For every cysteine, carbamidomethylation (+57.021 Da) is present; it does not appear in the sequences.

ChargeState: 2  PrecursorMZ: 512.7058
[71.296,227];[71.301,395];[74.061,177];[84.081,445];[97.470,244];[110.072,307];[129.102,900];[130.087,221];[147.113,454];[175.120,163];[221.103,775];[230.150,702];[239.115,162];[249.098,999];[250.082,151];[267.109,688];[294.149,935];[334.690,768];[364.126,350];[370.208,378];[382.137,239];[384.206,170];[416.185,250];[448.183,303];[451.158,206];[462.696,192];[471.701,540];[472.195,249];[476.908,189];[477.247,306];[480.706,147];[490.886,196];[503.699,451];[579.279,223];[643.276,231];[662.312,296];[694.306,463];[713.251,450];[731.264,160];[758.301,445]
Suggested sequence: EHDSFDM[+15.9949]K
Confidence: 99%
Mass error: +0.3 ppm
Intensity explained: 64%
Bond coverage: 5 of 7
Neutral mass: 1023.397 Da
Identified fragments: [(84.08, "K-NH3 immonium"), (110.07, "H immonium"), (129.10, "y1-H2O+"), (130.09, "y1-NH3+"), (147.11, "y1+"), (230.15, "y2-CH4SO+"), (239.12, "a2+"), (249.10, "b2-H2O+"), (267.11, "b2+"), (294.15, "y2+"), (364.13, "b3-H2O+"), (382.14, "b3+"), (416.19, "y7-CH4SO++"), (448.18, "y7++"), (451.16, "b4-H2O+"), (480.71, "prec-CH4SO++"), (503.70, "prec-H2O++"), (579.28, "y5-CH4SO+"), (643.28, "y5+"), (694.31, "y6-CH4SO+"), (713.25, "b6-H2O+"), (731.26, "b6+"), (758.30, "y6+")]

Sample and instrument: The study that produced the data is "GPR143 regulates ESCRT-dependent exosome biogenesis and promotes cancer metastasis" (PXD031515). In terms of species, the sample is from Homo sapiens. The data come from Q Exactive.